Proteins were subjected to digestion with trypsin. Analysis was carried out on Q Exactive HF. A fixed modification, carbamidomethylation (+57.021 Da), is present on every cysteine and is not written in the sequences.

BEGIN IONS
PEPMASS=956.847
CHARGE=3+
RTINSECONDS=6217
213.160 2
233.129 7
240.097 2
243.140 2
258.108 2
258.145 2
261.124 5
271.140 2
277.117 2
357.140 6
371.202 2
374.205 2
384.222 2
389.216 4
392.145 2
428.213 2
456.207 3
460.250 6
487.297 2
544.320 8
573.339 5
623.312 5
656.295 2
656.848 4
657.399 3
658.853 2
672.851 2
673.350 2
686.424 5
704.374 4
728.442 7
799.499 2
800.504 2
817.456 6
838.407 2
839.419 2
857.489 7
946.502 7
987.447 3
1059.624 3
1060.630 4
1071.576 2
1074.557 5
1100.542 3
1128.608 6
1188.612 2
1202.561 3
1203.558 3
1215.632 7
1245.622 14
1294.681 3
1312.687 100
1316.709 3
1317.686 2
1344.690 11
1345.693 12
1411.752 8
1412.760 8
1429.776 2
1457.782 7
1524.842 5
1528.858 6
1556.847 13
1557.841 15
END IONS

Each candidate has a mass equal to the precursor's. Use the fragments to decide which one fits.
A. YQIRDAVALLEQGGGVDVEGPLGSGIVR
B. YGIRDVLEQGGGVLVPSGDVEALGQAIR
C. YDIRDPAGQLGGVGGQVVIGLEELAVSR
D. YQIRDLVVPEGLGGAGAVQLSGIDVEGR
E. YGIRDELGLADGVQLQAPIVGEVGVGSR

YGIRDVLEQGGGVLVPSGDVEALGQAIR, listed as B. The number of matched b and y ions is 2 for A, 23 for B, 0 for C, 1 for D and 0 for E.

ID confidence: 99%
Fragment assignments:
487.297 → y(4)
544.320 → y(5) +G
657.399 → y(6) +L
728.442 → y(7) +A
857.489 → y(8) +E
1071.576 → y(10) +DV
1128.608 → y(11) +G
1215.632 → y(12) +S
1312.687 → y(13) +P
656.848 → y(13)^2
1411.752 → y(14) +V
1524.842 → y(15) +L
704.374 → b(6)
817.456 → b(7) +L
946.502 → b(8) +E
1074.557 → b(9) +Q
1188.612 → b(11) +GG
1245.622 → b(12) +G
623.312 → b(12)^2
1344.690 → b(13) +V
672.851 → b(13)^2
1457.782 → b(14) +L
1556.847 → b(15) +V
1294.681 → y(13)-H2O
1429.776 → a(14)
1528.858 → a(15)
213.160 → int VL
240.097 → int EQ-H2O
258.108 → int EQ
271.140 → int GGGV
357.140 → int PSGD
371.202 → int RDV
428.213 → int LEQG
456.207 → int PSGDV
673.350 → b(13)^2 iso1
1345.693 → b(13) iso1
1412.760 → y(14) iso1
1557.841 → b(15) iso1